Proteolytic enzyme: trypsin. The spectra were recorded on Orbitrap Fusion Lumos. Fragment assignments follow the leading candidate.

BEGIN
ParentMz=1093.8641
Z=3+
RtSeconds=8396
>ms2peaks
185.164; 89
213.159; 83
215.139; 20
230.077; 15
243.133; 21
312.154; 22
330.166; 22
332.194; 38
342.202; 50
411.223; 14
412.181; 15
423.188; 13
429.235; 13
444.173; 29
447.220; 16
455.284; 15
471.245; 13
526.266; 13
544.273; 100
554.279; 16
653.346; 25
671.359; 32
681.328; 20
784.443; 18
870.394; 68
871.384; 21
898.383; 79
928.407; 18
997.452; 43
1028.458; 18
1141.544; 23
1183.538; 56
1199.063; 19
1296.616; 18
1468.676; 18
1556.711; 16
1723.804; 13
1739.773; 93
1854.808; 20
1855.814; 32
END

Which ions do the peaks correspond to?
y3+ (332.194), y4+ (447.220), y5+ (544.273), y6+ (681.328), y8+ (898.383), y9+ (997.452), y10+ (1183.538), y11+ (1296.616), y13+ (1468.676), y16+ (1739.773), y16++ (870.394), y17+ (1854.808), y21++ (1141.544), y22++ (1199.063), b2+ (213.159), b3+ (342.202), b4+ (455.284), b6+ (671.359), b7+ (784.443), b6-H2O+ (653.346), a2+ (185.164), internal TL (215.139), internal DN (230.077), internal LE (243.133), internal LDT-H2O (312.154), internal LDT (330.166), internal DTLV (429.235), internal PSSGD (444.173), internal LELD (471.245), y17+ isotope (1855.814)

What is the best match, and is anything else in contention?
VLELDTLVDNLSIDPSSGDIWVGC[+57.0215]HPN[+0.9840]GQK [high, 98%]

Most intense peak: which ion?
The peak at m/z 544.273 is y5+: the last 5 residues (PNGQK), charge 1+.

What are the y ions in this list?
y3, y4, y5, y6, y8, y9, y10, y11, y13, y16, y17, y21 and y22.